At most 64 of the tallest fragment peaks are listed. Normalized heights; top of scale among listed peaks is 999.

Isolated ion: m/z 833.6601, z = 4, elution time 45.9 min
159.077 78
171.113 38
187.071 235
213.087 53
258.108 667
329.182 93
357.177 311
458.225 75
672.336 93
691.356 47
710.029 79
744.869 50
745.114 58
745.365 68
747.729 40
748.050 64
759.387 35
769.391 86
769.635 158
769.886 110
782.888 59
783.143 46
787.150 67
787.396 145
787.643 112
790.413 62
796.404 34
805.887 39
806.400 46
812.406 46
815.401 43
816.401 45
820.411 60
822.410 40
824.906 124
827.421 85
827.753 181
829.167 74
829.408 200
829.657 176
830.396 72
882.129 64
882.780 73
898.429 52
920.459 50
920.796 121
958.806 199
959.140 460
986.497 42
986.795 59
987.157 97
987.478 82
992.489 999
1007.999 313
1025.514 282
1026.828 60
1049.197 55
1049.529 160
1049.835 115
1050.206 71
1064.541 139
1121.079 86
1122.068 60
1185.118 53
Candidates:
#1 DAAVTDDFQQILPIEQLRSTHASNDYVER: 90%
PTMs: none
Error: -0.1 ppm
Share of listed intensity explained: 65%
Backbone bonds with an ion: 10 of 28
Order not shown by the fragments: D1-A2, F8-Q9, P13-R29
Labelled peaks:
159.077 78 a2+
171.113 38 internal AV
187.071 235 b2+
213.087 53 unassigned
258.108 667 b3+
329.182 93 a4+
357.177 311 b4+
458.225 75 b5+
672.336 93 y17+++
691.356 47 unassigned
710.029 79 y18+++
744.869 50 unassigned
745.114 58 unassigned
745.365 68 unassigned
747.729 40 y19+++
748.050 64 unassigned
759.387 35 unassigned
769.391 86 unassigned
769.635 158 unassigned
769.886 110 unassigned
782.888 59 unassigned
783.143 46 unassigned
787.150 67 unassigned
787.396 145 unassigned
787.643 112 unassigned
790.413 62 y20+++
796.404 34 unassigned
805.887 39 unassigned
806.400 46 unassigned
812.406 46 unassigned
815.401 43 unassigned
816.401 45 unassigned
820.411 60 unassigned
822.410 40 unassigned
824.906 124 unassigned
827.421 85 unassigned
827.753 181 unassigned
829.167 74 unassigned
829.408 200 precursor-NH3++++
829.657 176 precursor-NH3++++ 13C
830.396 72 unassigned
882.129 64 y22+++
882.780 73 unassigned
898.429 52 unassigned
920.459 50 y23+++
920.796 121 y23+++ 13C
958.806 199 y24+++
959.140 460 y24+++ 13C
986.497 42 unassigned
986.795 59 unassigned
987.157 97 unassigned
987.478 82 unassigned
992.489 999 y25+++
1007.999 313 y17++
1025.514 282 y26+++
1026.828 60 unassigned
1049.197 55 y27+++
1049.529 160 y27+++ 13C
1049.835 115 unassigned
1050.206 71 unassigned
1064.541 139 y18++
1121.079 86 y19++
1122.068 60 unassigned
1185.118 53 y20++

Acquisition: The experiment used HCD for fragmentation. Material: synthetic peptides.